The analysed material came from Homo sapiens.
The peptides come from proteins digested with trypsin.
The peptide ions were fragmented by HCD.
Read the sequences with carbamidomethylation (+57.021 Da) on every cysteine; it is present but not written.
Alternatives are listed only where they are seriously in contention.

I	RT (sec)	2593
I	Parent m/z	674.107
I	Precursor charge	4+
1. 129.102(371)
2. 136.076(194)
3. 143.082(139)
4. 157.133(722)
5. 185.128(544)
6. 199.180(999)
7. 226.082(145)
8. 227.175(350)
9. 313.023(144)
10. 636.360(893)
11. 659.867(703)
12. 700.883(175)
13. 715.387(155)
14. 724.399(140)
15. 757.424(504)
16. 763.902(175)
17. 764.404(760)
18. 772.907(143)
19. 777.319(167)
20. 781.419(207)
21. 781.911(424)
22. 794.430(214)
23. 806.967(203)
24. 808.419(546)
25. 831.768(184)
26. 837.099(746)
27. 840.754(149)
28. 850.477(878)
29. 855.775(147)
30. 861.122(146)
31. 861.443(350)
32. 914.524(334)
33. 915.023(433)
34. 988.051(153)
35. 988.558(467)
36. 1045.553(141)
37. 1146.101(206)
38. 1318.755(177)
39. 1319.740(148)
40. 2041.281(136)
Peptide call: LASMSNDFKSVLEVRTENLKQQR (confidence 90%)
Share of listed intensity explained: 48%; Protein: Syntaxin-5 (STX5, Q13190); Protein positions: 183-205; Residues the ladder does not order: L1-A2, S3-M4, S5-N6, V14-R23
Fragment matches:
157.13	a2
185.13	b2
636.36	y10++
700.88	y11++
757.42	y12++
764.40	y19+++
806.97	y13++
837.10	y21+++
850.48	y14++
914.52	y15++
915.02	y15++ iso1
988.05	y16++
1045.55	y17++
1146.10	y19++